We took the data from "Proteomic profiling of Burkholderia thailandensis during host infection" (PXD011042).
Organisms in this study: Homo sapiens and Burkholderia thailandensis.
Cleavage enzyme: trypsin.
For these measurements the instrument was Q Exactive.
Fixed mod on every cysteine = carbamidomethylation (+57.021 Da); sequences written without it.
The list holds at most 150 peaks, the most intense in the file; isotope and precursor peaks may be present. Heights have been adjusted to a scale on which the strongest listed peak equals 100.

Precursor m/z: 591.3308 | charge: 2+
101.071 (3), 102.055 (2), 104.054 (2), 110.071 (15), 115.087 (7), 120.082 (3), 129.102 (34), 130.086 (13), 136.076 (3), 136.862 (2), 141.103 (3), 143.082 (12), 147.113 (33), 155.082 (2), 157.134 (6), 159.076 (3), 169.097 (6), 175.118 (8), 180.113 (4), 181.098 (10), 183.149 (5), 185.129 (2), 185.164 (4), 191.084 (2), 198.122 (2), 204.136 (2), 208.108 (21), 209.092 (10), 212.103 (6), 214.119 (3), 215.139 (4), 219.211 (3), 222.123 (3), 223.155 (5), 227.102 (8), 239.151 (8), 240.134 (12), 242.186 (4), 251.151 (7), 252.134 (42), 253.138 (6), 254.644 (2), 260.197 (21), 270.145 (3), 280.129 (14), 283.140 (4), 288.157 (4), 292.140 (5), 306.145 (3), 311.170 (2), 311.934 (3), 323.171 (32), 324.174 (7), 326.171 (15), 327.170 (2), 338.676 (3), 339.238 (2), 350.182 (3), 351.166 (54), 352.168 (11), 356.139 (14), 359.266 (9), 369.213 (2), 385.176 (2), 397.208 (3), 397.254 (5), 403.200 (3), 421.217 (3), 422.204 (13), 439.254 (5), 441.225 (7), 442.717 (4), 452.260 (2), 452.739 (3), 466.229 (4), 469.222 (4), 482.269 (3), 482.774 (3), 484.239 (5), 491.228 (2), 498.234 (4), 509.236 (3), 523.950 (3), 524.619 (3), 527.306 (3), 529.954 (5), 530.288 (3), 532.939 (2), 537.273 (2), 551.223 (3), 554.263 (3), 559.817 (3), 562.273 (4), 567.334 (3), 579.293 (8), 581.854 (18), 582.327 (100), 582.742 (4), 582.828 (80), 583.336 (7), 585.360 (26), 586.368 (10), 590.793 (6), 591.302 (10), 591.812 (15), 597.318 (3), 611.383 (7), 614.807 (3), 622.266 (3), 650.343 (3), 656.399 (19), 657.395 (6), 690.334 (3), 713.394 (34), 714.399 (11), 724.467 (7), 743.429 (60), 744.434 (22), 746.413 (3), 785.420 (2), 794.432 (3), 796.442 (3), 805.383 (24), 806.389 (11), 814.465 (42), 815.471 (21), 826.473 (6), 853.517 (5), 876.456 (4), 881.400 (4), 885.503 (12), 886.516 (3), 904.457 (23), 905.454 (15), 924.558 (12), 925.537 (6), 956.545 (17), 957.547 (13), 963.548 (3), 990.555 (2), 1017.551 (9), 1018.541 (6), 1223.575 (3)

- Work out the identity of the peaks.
  a1 at 101.071, Imm-E at 102.055, AA-CO internal at 115.087, y1-H2O at 129.102, y1-NH3 at 130.086, PA-CO internal at 141.103, AA internal at 143.082, y1 at 147.113, AS internal at 159.076, PA internal at 169.097, a2 at 198.122, b2-H2O at 208.108, b2-NH3 at 209.092, AAA internal at 214.119, PE internal at 227.102, PAA internal at 240.134, y2-H2O at 242.186, y2 at 260.197, b3-NH3 at 280.129, PAAA internal at 311.170, PEV internal at 326.171, b4-H2O at 350.182, b4-NH3 at 351.166, b4-NH3 13C at 352.168, y3 at 359.266, APEV internal at 397.208, b5-H2O at 421.217, b5-NH3 at 422.204, PEVI internal at 439.254, b6-NH3 at 509.236, y11 2+ at 527.306, b7-H2O at 579.293, precursor-H2O 2+ at 582.327, precursor-H2O 2+ 13C at 582.828, y5 at 585.360, y5 13C at 586.368, y6 at 656.399, y7 at 743.429, y7 13C at 744.434, b9-H2O at 805.383, b9-H2O 13C at 806.389, y8 at 814.465, y8 13C at 815.471, y9 at 885.503, b10-H2O at 904.457, b10-H2O 13C at 905.454, y10 at 956.545, y10 13C at 957.547

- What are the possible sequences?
  QPAAASAPEVIK, probability 99%

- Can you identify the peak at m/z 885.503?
  The peak at m/z 885.503 is the ion y9, which here means the last 9 residues (AASAPEVIK), charge 1+.